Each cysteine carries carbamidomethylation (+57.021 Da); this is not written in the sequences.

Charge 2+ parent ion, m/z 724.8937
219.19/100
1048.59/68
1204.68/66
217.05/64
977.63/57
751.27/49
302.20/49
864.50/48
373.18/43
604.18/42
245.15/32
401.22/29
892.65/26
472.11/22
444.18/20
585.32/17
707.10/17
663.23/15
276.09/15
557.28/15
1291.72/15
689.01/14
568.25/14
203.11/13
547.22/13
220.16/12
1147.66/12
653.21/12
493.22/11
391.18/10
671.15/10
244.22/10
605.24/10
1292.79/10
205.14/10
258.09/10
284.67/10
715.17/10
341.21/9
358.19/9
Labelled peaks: y2 +EK = 276.09, y3 +D = 391.18, y5 +GV = 547.22, y6 +G = 604.18, y7 +F = 751.27, y8 +L = 864.50, y9 +L = 977.63, y10 +A = 1048.59, y11 +V = 1147.66, y12 +G = 1204.68, b2 +PF = 245.15, b3 +G = 302.20, b4 +V = 401.22, b6 +AL = 585.32, y2-H2O = 258.09, a2 = 217.05, a5 = 444.18, a6 = 557.28, a4 or y3-H2O = 373.18, y6+i = 605.24
Possible peptides:
#1 PFGVALLFGGVDEK: highly likely, 90%
Modified residues: none; Calculated monoisotopic mass: 1447.7711 Da; Precursor mass error: +1.2 ppm; Matched intensity: 66%; Cleavages seen: 10 of 13; Observed mass: 1447.773 Da; Residues the ladder does not order: P1-F2, G10-V11, E13-K14

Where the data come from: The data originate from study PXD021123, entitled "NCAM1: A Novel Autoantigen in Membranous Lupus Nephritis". The sample is from Homo sapiens. Digestion enzyme: trypsin. Instrument: Orbitrap Fusion Lumos (fragmentation by HCD). The fragment scans are low resolution (about ±0.5 m/z).